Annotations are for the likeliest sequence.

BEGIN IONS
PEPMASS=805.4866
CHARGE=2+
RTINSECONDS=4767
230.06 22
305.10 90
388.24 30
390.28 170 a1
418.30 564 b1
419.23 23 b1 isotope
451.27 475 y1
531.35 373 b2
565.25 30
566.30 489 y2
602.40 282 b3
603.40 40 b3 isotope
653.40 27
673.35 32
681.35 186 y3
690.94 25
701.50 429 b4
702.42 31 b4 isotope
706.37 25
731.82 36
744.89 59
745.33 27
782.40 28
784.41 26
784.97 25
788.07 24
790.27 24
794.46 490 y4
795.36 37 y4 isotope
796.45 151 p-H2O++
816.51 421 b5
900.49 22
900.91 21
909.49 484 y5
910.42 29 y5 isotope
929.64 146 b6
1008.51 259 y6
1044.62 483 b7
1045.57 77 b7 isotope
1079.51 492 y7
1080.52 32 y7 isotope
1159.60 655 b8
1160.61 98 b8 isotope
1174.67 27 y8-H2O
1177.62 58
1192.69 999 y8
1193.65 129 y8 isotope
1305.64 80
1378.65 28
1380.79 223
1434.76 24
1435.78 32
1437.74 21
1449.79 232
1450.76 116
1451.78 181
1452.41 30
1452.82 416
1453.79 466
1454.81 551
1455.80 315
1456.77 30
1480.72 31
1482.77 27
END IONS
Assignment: (+304.21)-IIAVDIDDK(+304.21)
Chance of being right: 99%
Molecular formula: C60[13C]14H126N12[15N]4O22
Calculated monoisotopic mass: 1608.9584 Da
Bonds covered: 8 of 8
Species: Streptomyces formicae
Order not shown by the fragments: none

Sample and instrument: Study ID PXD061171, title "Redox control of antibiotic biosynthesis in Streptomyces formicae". Organism of origin: Streptomyces formicae. Conditions of this sample: material: whole-cell biomass; medium: SFM agar; time: 5 days growth. Digestion: trypsin. The peptide ions were fragmented by CID; the mass spectrometer was Orbitrap Eclipse. MS2 resolution: low (0.5 m/z tolerance).